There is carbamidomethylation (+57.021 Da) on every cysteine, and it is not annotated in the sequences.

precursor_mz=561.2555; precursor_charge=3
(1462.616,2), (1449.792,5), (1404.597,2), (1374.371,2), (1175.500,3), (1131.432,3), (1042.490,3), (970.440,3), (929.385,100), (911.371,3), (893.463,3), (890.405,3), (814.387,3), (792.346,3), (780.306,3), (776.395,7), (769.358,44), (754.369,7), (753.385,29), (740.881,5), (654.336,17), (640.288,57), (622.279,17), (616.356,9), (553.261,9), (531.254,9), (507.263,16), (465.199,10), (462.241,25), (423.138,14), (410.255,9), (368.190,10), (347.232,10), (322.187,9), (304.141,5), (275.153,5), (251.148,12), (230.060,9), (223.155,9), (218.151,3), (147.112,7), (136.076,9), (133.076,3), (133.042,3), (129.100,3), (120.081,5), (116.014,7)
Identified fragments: imm F = 120.08, imm C(cam) = 133.04, y1 = 147.11, a2 = 223.16, b2 = 251.15, b3 = 322.19, y3 = 347.23, b7-18^2 = 368.19, internal CDF = 423.14, y7^2 = 465.20, y4 = 507.26, b5 = 553.26, b6-18 = 622.28, b6 = 640.29, y5 = 654.34, b7 = 753.39, y6 = 769.36, y7-18 = 911.37, y7 = 929.39, y8 = 1042.49, b10 = 1175.50
Proposed sequence: HLAACSLCDFCSLK (99%)
Theoretical neutral mass: 1680.7422 Da; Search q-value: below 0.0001; Observed mass: 1680.745 Da; Residues whose order the peaks leave open: H1-L2, A4-C5, S12-L13

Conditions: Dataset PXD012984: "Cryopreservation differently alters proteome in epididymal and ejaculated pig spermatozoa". In terms of species, the sample is from Sus scrofa domesticus. The study compares the proteome of fresh and frozen-thawed boar spermatozoa taken from the cauda epididymis and from the ejaculate of the same boars, which differ in how well they survive freezing. Four sperm sources (fresh and frozen-thawed, epididymal and ejaculated) were quantified by SWATH with three technical replicates each. The proteins were cleaved with trypsin. Tandem mass spectra were obtained on TripleTOF 5600.